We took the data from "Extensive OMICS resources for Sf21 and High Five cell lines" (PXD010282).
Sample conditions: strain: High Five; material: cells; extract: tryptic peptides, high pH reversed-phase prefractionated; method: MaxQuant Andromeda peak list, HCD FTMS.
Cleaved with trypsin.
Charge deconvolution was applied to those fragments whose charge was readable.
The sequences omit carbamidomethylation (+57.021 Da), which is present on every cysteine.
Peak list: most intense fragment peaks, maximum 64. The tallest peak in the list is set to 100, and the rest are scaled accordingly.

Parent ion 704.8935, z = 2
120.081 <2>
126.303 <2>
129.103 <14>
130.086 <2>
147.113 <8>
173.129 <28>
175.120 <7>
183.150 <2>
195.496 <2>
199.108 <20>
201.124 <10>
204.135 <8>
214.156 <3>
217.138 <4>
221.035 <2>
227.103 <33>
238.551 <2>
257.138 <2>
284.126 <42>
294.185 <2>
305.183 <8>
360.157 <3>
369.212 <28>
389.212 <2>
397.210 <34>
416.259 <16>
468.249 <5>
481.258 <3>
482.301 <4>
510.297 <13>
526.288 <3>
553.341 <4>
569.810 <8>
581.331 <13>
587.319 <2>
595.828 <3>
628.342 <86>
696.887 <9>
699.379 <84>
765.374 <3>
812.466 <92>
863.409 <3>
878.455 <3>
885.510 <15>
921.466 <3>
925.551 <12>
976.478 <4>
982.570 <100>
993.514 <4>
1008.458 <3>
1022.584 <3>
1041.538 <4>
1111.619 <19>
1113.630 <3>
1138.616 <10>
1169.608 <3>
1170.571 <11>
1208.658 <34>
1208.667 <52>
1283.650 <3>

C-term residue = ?
Arginine [R].

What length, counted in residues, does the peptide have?
It has 13 residues.

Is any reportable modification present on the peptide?
None.

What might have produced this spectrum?
TVPEGLLAPDQIR
Confidence in the match: secure, 99%

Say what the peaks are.
y1 175.12; y3 416.26; y5 628.34; y6 699.38; y7 812.47; y8 925.55; y9 982.57; y10 1111.62; y11 1208.67; b2 201.12; b10 993.51; y11-H2O^2 595.83; a2 173.13; internal PE-CO 199.11; internal PE 227.10; internal PEG 284.13; internal PEGL 397.21; internal PEGLLA 581.33

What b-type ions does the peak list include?
b2 and b10.